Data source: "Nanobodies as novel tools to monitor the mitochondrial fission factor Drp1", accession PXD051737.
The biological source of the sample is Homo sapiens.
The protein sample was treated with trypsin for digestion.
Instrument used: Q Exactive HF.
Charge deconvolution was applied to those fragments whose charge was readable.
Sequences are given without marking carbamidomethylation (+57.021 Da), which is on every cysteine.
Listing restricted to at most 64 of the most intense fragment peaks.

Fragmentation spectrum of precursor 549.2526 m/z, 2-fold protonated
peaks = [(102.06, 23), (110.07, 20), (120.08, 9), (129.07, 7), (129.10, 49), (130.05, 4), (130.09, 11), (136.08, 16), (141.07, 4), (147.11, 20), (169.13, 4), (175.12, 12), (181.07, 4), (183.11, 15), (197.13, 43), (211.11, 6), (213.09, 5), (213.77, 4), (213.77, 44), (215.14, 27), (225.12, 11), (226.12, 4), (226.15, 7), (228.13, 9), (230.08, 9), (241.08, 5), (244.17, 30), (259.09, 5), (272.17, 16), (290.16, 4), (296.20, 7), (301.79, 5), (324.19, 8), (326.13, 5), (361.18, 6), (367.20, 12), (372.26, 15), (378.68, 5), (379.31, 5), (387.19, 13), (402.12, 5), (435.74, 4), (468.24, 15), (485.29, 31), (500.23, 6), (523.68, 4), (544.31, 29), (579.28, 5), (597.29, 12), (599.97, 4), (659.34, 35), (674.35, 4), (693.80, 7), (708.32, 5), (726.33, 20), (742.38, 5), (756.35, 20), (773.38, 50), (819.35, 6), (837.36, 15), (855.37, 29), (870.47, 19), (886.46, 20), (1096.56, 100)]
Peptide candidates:
* ELEEETGYK (almost certain)
Molecular formula: C47H72N10O20
Mass error: -1.6 ppm
Share of listed intensity explained: 28%
Bonds covered: 6 of 8
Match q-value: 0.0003
Species: Homo sapiens
Observed mass: 1096.491 Da
Order not fixed by the main ion series: E1-L2, G7-Y8
Assignments:
a1: 102.06
y1-18: 129.10
y1-17: 130.09
immonium Y: 136.08
y1: 147.11
a2: 215.14
b2-18: 225.12
y3: 367.20
y4: 468.24
y5-18: 579.28
y5: 597.29
y6-18: 708.32
y6: 726.33
y7-18: 837.36
y7: 855.37